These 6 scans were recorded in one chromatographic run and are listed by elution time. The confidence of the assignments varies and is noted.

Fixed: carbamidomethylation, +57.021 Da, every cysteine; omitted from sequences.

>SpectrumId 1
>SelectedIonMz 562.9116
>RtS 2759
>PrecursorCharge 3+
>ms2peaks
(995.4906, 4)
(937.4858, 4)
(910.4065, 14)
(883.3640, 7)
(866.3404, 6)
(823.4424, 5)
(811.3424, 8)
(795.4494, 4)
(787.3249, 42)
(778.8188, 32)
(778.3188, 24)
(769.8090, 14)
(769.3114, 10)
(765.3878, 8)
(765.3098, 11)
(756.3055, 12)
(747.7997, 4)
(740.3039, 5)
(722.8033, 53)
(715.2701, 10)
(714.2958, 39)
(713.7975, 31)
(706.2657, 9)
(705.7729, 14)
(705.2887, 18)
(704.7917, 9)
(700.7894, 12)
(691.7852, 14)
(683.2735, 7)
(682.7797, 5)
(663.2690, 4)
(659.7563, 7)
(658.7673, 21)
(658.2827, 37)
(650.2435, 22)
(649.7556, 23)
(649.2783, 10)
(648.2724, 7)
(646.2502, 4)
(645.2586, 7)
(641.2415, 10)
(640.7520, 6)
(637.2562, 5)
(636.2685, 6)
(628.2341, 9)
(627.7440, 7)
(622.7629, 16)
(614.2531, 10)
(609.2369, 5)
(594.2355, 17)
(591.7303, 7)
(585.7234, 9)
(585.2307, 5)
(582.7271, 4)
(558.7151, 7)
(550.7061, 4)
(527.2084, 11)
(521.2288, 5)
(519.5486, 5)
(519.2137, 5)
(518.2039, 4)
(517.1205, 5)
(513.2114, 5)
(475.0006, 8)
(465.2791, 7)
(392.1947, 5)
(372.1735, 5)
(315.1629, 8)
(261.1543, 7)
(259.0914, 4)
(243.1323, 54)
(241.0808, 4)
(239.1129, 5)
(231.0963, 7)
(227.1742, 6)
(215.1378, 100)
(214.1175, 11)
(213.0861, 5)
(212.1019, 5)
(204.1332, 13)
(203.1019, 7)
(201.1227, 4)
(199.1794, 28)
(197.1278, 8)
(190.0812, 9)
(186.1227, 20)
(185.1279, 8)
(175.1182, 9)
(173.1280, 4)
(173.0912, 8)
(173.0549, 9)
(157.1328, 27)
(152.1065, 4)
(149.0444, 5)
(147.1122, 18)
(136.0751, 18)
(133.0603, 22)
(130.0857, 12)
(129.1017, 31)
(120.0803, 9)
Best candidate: LEEAGGATSAQIEMNK with a calcium ion in place of two protons (+37.947 Da); the site is not settled
ID confidence: low, 40%
Also possible: something unlisted - low, 60%
Assigned peaks: 147.1122 y(1) | 261.1543 y(2) | 392.1947 y(3) | 622.7629 y(12)²⁺ | 658.2827 y(13)²⁺ | 722.8033 y(14)²⁺ | 787.3249 y(15)²⁺ | 243.1323 b(2) | 372.1735 b(3) | 129.1017 y(1)-H2O | 130.0857 y(1)-NH3 | 614.2531 y(12)-NH3²⁺ | 649.2783 y(13)-H2O²⁺ | 713.7975 y(14)-H2O²⁺ | 714.2958 y(14)-NH3²⁺ | 778.3188 y(15)-H2O²⁺ | 215.1378 a(2) | 778.8188 y(15)-H2O²⁺ iso1

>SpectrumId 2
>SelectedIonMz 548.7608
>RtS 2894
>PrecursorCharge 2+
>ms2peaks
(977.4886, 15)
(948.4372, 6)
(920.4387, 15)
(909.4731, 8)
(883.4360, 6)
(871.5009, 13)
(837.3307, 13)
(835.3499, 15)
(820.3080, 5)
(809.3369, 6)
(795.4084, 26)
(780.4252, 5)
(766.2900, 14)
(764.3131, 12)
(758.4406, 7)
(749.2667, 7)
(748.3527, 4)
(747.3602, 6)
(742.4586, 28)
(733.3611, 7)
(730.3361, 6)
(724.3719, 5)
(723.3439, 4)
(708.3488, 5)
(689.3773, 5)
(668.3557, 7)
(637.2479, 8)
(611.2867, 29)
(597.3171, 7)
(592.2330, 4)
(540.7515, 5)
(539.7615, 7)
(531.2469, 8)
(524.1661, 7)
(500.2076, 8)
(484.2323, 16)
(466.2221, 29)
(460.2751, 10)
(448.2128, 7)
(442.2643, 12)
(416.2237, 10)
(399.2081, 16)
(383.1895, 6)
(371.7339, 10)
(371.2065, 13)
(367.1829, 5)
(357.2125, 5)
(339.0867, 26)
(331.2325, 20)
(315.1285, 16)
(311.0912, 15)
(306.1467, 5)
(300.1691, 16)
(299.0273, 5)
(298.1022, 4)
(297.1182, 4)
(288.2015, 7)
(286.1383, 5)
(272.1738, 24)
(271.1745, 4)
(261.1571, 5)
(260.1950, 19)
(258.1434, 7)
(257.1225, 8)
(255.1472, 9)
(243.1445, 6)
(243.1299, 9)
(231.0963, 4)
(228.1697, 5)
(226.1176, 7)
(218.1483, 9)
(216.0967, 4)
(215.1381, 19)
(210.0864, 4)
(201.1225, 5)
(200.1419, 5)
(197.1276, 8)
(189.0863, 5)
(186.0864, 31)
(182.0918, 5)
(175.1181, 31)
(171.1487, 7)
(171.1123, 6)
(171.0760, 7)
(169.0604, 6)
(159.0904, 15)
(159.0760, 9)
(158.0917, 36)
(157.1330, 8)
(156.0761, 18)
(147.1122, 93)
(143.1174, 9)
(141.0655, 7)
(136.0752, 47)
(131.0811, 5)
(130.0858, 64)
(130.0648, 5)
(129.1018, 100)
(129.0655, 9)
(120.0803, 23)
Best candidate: NAENAIEALK + an aluminium ion in place of three protons (+23.958 Da) (site open)
ID confidence: fairly high, 90%
Also possible: -
Assigned peaks: 147.1122 y(1) | 260.1950 y(2) | 331.2325 y(3) | 460.2751 y(4) | 758.4406 y(7) | 186.0864 b(2) | 339.0867 b(3) | 524.1661 b(5) | 637.2479 b(6) | 766.2900 b(7) | 837.3307 b(8) | 129.1018 y(1)-H2O | 130.0858 y(1)-NH3 | 442.2643 y(4)-H2O | 371.2065 y(7)-NH3²⁺ | 169.0604 b(2)-NH3 | 749.2667 b(7)-NH3 | 820.3080 b(8)-NH3 | 158.0917 a(2) | 311.0912 a(3) | 809.3369 a(8) | 539.7615 prec-H2O²⁺

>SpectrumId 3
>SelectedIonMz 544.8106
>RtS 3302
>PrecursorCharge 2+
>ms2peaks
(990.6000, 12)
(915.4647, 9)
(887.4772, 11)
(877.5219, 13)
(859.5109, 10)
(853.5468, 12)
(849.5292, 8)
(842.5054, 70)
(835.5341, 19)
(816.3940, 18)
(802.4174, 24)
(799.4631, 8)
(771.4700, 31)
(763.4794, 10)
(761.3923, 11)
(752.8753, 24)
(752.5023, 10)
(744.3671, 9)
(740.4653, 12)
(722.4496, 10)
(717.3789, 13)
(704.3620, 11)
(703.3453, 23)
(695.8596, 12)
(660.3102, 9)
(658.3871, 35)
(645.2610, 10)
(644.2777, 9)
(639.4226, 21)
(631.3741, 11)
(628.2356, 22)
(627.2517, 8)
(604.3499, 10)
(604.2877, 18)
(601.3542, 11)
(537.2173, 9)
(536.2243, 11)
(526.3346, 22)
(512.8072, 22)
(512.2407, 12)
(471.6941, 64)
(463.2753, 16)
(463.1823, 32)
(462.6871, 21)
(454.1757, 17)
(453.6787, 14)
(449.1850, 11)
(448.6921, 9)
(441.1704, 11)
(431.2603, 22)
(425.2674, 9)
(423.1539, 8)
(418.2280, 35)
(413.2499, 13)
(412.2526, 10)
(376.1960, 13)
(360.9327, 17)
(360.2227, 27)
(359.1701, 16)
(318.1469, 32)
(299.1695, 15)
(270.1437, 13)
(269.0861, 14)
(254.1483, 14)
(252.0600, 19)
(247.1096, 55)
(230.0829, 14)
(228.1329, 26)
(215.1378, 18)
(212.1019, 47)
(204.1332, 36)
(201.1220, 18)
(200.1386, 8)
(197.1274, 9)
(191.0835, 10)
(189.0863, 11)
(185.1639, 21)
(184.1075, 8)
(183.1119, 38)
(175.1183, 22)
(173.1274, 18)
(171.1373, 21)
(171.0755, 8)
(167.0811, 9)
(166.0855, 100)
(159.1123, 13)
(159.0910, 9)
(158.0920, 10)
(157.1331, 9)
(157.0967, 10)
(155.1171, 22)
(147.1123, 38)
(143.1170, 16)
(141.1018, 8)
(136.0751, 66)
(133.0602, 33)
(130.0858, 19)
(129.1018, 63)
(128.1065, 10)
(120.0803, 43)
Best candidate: VM(+15.99)AINLAGVGK
ID confidence: high, 99%
Also possible: -
Assigned peaks: 147.1123 y(1) | 204.1332 y(2) | 360.2227 y(4) | 431.2603 y(5) | 658.3871 y(7) | 771.4700 y(8) | 842.5054 y(9) | 247.1096 b(2) | 318.1469 b(3) | 129.1018 y(1)-H2O | 130.0858 y(1)-NH3 | 183.1119 b(2)-CH4SO | 254.1483 b(3)-CH4SO | 512.8072 prec-CH4SO²⁺

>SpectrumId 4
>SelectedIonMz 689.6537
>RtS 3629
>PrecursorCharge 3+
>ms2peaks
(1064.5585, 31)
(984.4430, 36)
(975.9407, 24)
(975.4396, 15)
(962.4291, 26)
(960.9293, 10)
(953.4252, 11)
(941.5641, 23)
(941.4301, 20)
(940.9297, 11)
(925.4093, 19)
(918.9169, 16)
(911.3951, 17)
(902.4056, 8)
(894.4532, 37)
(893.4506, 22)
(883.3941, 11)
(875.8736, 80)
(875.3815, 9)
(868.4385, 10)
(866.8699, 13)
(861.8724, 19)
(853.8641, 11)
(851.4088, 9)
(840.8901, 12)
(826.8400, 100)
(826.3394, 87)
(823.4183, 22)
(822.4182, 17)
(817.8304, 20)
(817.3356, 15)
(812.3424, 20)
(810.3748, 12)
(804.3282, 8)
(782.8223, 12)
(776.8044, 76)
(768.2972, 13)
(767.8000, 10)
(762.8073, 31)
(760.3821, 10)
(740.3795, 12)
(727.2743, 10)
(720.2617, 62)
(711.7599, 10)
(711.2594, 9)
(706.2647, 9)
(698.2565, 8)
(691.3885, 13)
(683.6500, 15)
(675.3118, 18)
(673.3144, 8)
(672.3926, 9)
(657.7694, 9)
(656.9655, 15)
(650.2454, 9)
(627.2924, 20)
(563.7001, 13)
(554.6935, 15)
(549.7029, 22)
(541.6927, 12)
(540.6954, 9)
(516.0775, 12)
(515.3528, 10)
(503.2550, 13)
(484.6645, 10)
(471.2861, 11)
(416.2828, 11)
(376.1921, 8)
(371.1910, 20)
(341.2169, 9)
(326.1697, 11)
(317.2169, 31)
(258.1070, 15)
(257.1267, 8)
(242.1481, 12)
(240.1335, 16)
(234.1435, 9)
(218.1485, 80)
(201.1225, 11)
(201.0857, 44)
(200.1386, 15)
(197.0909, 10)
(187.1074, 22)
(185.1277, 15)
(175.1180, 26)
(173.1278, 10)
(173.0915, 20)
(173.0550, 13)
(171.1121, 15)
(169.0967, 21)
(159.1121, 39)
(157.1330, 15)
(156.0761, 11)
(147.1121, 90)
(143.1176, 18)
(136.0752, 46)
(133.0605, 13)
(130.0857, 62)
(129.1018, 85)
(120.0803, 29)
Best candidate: VSAENENGEGTPSEIVVVAK with a calcium ion in place of two protons (+37.947 Da) (unlocalised)
ID confidence: low, 40%
Also possible: something unlisted - low, 60%
Assigned peaks: 147.1121 y(1) | 218.1485 y(2) | 317.2169 y(3) | 159.1121 y(3)²⁺ | 416.2828 y(4) | 515.3528 y(5) | 941.5641 y(9) | 471.2861 y(9)²⁺ | 840.8901 y(16)²⁺ | 940.9297 y(18)²⁺ | 984.4430 y(19)²⁺ | 187.1074 b(2) | 129.1018 y(1)-H2O | 130.0857 y(1)-NH3 | 200.1386 y(2)-H2O | 201.1225 y(2)-NH3 | 975.4396 y(19)-H2O²⁺ | 975.9407 y(19)-NH3²⁺ | 169.0967 b(2)-H2O | 240.1335 b(3)-H2O | 683.6500 prec-H2O³⁺ | 941.4301 y(18)²⁺ iso1

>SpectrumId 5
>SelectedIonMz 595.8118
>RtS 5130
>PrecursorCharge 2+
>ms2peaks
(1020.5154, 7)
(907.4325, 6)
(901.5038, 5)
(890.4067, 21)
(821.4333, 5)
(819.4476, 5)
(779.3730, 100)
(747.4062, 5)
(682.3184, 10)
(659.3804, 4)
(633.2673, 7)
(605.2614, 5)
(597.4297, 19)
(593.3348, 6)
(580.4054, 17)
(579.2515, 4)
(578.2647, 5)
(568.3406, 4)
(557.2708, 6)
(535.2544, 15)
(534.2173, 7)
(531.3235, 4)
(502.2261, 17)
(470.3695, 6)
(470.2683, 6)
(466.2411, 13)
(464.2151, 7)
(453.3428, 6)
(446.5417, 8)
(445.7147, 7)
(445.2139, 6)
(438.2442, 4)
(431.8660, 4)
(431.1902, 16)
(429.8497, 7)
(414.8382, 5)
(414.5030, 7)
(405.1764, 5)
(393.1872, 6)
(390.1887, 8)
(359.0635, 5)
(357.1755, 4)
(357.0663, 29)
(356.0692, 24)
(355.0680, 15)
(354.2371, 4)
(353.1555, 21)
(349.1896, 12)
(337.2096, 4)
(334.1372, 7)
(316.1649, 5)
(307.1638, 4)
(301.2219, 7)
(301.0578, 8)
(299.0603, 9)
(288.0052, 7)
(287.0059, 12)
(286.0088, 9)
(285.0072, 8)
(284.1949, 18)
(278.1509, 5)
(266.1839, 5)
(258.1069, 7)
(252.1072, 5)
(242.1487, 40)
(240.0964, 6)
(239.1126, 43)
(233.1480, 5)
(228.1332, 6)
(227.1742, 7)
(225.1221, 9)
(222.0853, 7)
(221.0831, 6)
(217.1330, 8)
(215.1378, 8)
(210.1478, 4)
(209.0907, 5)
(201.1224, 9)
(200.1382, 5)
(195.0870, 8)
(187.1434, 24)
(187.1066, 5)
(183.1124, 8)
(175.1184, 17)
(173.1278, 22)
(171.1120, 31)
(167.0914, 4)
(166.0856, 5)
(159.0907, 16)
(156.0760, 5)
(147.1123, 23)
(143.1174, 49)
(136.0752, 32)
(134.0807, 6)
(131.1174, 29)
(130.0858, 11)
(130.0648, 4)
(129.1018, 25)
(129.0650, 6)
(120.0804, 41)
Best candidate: GILQPFADAMK
ID confidence: high, 99%
Also possible: -
Assigned peaks: 147.1123 y(1) | 278.1509 y(2) | 349.1896 y(3) | 464.2151 y(4) | 535.2544 y(5) | 682.3184 y(6) | 779.3730 y(7) | 390.1887 y(7)²⁺ | 907.4325 y(8) | 1020.5154 y(9) | 171.1120 b(2) | 284.1949 b(3) | 129.1018 y(1)-H2O | 130.0858 y(1)-NH3 | 890.4067 y(8)-NH3 | 445.2139 y(8)-H2O²⁺ | 266.1839 b(3)-H2O | 143.1174 a(2) | 258.1069 ADA internal | 316.1649 PFA internal | 334.1372 FAD internal | 405.1764 FADA internal | 431.1902 PFAD internal | 502.2261 PFADA internal | 633.2673 PFADAM internal | 120.0804 immonium F

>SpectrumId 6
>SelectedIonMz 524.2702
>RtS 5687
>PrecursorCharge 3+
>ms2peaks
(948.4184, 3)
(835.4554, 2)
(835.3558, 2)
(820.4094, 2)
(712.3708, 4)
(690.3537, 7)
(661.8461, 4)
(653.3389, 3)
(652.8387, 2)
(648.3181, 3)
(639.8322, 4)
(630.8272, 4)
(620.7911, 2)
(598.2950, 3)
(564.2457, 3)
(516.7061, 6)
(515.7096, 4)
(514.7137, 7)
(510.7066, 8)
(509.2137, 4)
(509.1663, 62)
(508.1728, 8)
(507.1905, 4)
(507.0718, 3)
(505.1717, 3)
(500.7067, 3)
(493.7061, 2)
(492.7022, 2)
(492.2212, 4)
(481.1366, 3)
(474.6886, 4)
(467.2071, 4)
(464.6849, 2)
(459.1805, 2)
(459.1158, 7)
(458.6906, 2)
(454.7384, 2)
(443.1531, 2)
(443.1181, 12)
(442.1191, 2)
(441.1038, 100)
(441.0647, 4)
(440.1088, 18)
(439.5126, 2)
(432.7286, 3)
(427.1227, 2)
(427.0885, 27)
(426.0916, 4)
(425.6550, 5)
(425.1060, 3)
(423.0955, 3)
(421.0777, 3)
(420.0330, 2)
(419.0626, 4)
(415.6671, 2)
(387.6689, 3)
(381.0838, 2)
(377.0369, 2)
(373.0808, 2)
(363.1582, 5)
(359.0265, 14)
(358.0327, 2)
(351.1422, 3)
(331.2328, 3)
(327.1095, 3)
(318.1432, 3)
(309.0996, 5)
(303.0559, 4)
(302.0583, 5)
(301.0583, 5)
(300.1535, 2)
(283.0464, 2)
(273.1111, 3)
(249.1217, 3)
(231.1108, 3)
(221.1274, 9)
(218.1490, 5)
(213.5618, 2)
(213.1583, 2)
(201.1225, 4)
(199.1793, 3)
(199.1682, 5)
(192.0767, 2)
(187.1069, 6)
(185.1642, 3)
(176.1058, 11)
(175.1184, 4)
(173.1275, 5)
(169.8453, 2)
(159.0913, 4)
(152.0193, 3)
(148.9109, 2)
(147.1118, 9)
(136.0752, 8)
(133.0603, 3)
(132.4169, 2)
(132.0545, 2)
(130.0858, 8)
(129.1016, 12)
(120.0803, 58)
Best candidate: FTSIVDTPEVILAK with a calcium ion in place of two protons (+37.947 Da); the site is not settled
ID confidence: low, 40%
Also possible: something unlisted - low, 60%
Assigned peaks: 147.1118 y(1) | 218.1490 y(2) | 331.2328 y(3) | 454.7384 y(8)²⁺ | 661.8461 y(12)²⁺ | 712.3708 y(13)²⁺ | 249.1217 b(2) | 129.1016 y(1)-H2O | 130.0858 y(1)-NH3 | 201.1225 y(2)-NH3 | 652.8387 y(12)-H2O²⁺ | 653.3389 y(12)-NH3²⁺ | 231.1108 b(2)-H2O | 318.1432 b(3)-H2O | 221.1274 a(2) | 120.0803 immonium F

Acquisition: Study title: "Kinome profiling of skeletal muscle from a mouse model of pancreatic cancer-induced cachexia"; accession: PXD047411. The sample was obtained from Mus musculus. Recorded for this sample: strain: C57BL/6J; material: quadriceps muscle; extract: multiplexed kinase inhibitor bead enrichment. Protease: trypsin. Measured on Q Exactive HF (HCD).